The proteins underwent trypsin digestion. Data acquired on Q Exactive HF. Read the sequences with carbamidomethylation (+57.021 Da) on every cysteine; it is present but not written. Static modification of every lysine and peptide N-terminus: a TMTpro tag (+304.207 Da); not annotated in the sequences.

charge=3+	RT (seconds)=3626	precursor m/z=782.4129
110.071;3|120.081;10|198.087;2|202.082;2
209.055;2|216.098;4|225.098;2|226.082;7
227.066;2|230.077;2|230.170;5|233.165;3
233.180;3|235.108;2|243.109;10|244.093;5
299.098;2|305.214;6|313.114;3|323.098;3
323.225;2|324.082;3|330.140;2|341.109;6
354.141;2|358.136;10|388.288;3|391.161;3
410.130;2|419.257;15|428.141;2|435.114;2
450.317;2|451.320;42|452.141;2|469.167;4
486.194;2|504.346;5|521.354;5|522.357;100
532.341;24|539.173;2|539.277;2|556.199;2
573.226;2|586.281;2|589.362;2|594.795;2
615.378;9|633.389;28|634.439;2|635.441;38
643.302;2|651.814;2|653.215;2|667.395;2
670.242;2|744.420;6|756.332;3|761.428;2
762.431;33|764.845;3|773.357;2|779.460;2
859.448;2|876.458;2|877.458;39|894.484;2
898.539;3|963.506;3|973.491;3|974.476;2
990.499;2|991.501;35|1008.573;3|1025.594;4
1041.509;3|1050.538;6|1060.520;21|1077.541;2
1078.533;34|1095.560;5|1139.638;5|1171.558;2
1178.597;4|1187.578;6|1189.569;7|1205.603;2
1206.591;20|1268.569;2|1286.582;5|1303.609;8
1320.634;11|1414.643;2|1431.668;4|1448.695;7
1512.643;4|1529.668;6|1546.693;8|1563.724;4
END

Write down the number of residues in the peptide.
The peptide has 15 residues.

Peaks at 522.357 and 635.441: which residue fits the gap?
The observed gap, 113.084, agrees with the residue mass of leucine or isoleucine (L/I), 113.084.

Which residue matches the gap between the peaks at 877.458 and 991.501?
The interval measures 114.043 and matches asparagine (N), residue mass 114.043.

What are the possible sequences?
NLTEDNSQNQDFIAK
Est. probability: 0.99

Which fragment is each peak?
522.36 is y2; 451.32 is y1; 877.46 is b5; 635.44 is y3; 991.50 is b6; 1078.53 is b7; 762.43 is b4; 633.39 is b3; 532.34 is b2; 1060.52 is b7-H2O; 1206.59 is b8; 419.26 is b1; 1320.63 is b9; 120.08 is imm(F); 358.14 is int. NQD; 243.11 is int. QN; 615.38 is b3-H2O; 1303.61 is b9-NH3; 1546.69 is b11-NH3; 1448.70 is b10; 1189.57 is b8-NH3; 744.42 is b4-H2O; 1050.54 is a7; 305.21 is whole tag; 504.35 is a2; 244.09 is int. QD; 1139.64 is y7; 1178.60 is a8; 1025.59 is y6; 1431.67 is b10-NH3; 216.10 is int. SQ; 1563.72 is b11; 963.51 is a6; 391.16 is int. QDF; 973.49 is b6-H2O; 1008.57 is y6-NH3; 330.14 is int. NSQ; 198.09 is int. SQ-H2O; 230.08 is int. DN; 859.45 is b5-H2O; 974.48 is b6-NH3; 486.19 is int. QNQD; 202.08 is int. NS

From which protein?
Ataxin-10 (Atxn10, Q9ER24), residues 424 to 438.

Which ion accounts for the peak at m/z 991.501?
The peak at m/z 991.501 is assigned to b6, which represents the first 6 residues (NLTEDN), charge 1+.

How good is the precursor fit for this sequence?
theoretical_mz=782.4125; error=+0.5 ppm.

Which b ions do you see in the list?
b1, b2, b3, b4, b5, b6, b7, b8, b9, b10 and b11.